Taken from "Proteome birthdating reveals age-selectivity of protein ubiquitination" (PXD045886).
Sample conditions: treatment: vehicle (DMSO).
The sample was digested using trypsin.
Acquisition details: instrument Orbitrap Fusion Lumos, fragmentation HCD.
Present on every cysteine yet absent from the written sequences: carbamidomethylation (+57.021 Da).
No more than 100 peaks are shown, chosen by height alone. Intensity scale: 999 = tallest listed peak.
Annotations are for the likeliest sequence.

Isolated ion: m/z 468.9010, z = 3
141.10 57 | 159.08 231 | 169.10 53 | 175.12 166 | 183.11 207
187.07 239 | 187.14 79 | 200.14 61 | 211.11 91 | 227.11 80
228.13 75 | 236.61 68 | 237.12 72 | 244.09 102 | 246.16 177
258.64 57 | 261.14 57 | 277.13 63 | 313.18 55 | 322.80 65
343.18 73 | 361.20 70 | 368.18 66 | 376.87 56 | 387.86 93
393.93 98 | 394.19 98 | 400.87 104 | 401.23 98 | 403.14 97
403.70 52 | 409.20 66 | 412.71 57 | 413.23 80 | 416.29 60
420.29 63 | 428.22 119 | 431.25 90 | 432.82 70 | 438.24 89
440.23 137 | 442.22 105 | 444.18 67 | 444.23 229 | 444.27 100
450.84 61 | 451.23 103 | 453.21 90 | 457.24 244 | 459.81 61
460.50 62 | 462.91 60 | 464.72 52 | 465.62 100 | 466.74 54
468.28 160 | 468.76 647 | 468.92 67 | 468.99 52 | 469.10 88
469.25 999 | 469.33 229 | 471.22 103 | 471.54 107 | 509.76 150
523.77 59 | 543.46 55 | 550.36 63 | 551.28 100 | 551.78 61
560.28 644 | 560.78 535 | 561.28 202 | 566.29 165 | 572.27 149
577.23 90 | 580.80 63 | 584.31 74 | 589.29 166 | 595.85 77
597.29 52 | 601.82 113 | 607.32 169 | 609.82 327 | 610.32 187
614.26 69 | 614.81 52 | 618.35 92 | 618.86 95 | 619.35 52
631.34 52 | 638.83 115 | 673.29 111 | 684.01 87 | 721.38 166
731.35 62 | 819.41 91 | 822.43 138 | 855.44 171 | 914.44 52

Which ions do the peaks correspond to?
y1 +R = 175.12; y4++ +HAK[+114.0429] = 313.18; y6 +TE = 855.44; y6++ = 428.22; y7++ +Y = 509.76; y8++ +T = 560.28; y9++ +V = 609.82; b2 +DA = 187.07; y8-H2O++ = 551.28; a2 = 159.08; y8-H2O++ M+1 = 551.78; y8++ M+1 = 560.78; y8++ M+2 = 561.28; y9++ M+1 = 610.32

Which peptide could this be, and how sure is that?
DAVTYTEHAK[+114.0429]R, probability 0.98

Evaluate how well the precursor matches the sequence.
The calculated m/z is 468.9004, so the error is +1.3 ppm.